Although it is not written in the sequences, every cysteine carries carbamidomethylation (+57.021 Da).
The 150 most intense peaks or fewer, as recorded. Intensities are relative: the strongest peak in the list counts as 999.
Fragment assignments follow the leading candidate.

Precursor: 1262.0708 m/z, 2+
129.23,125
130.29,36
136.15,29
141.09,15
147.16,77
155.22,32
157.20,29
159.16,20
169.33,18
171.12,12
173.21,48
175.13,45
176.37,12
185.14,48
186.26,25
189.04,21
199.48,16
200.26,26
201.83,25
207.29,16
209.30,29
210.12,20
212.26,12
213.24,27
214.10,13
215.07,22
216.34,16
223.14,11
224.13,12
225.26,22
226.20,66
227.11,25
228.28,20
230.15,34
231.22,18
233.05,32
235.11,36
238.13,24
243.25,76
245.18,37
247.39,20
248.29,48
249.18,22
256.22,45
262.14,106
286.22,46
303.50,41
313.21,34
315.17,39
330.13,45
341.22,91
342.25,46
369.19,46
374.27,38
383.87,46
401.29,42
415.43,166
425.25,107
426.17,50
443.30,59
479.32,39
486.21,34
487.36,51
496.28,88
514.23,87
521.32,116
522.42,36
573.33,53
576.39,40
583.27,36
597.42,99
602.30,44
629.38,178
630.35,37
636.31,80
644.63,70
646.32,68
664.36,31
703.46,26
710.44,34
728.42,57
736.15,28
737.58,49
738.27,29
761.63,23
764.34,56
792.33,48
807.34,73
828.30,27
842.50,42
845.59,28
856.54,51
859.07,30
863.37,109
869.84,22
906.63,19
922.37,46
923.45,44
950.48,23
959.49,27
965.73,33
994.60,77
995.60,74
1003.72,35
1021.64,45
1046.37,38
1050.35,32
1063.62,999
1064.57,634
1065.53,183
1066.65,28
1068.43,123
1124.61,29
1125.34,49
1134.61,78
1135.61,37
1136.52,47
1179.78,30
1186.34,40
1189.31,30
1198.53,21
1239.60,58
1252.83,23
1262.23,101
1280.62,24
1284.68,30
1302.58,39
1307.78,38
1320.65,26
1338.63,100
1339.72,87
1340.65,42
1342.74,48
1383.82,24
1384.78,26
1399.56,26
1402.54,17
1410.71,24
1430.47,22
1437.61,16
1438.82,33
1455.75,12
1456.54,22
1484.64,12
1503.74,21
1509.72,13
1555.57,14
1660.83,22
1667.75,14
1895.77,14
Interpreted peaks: 129.23: y(1)-H2O; 136.15: immonium Y; 147.16: y(1); 225.26: b(3)-H2O; 226.20: b(3)-NH3; 243.25: b(3); 245.18: y(2)-NH3; 262.14: y(2); 313.21: b(4)-NH3; 330.13: b(4); 415.43: a(5); 425.25: y(3) or b(5)-H2O; 443.30: b(5); 479.32: y(4)-NH3; 496.28: y(4); 514.23: b(6); 597.42: y(5); 629.38: b(7); 630.35: b(7) M+1; 710.44: y(6)-H2O; 728.42: y(6); 856.54: y(7); 863.37: b(9); 1124.61: b(11); 1239.60: b(12); 1284.68: y(11); 1399.56: y(12); 1660.83: y(14); 1667.75: b(16)
Interpretation: KGGSIADYAFNDSDPEKMTAYDK
P(correct): 0.99
Monoisotopic mass: 2522.1271 Da | Error: -0.0 ppm | Bonds covered: 14 of 22 | Protein match: GldK (pkn1_2, A0A1G5KD68) | Protein positions: 121-143 | Measured neutral mass: 2522.127 Da | Residues the ladder does not order: K1-G3, Y8-A9, F10-N11, S13-E16, A20-Y21

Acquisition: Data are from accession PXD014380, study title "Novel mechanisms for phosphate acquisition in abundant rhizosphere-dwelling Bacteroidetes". Material from Flavobacterium sp. 316 was analysed. Proteins were proteolysed with trypsin. Analysis was carried out on Orbitrap Fusion ETD. Fragment masses are of low resolution, good to about 0.5 m/z.